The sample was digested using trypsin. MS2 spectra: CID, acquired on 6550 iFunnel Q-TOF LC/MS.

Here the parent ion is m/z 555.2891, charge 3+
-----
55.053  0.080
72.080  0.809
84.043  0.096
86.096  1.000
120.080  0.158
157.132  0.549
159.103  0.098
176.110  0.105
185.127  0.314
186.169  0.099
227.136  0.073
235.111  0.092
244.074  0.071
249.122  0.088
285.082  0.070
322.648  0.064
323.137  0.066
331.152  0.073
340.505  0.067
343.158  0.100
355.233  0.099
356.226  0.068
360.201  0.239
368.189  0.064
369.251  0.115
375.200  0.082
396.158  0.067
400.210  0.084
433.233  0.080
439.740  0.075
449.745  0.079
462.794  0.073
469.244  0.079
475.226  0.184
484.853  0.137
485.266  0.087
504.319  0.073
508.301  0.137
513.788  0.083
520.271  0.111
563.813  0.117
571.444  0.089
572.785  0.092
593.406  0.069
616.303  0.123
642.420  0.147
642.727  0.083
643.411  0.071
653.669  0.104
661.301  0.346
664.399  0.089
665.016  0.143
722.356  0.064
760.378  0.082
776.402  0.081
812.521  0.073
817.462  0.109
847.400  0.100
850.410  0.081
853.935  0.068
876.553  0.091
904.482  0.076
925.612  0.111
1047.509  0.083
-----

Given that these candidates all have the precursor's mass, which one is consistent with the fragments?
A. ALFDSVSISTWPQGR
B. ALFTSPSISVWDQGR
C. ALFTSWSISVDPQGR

Answer: B (ALFTSPSISVWDQGR). A count of matched b and y ions gives 2 for A, 12 for B and 5 for C.

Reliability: 0.99
Fragment matches: 72.08 imm(V); 84.04 imm(Q-17); 86.10 imm(L/I); 120.08 imm(F); 157.13 a2; 185.13 b2; 249.12 internal FT; 322.65 y5-17^2; 331.15 y5^2; 360.20 y3; 433.23 b4; 475.23 y4; 520.27 b5; 572.79 y10^2; 616.30 y11^2; 661.30 y5; 760.38 y6; 847.40 y7; 904.48 b9; 1047.51 y9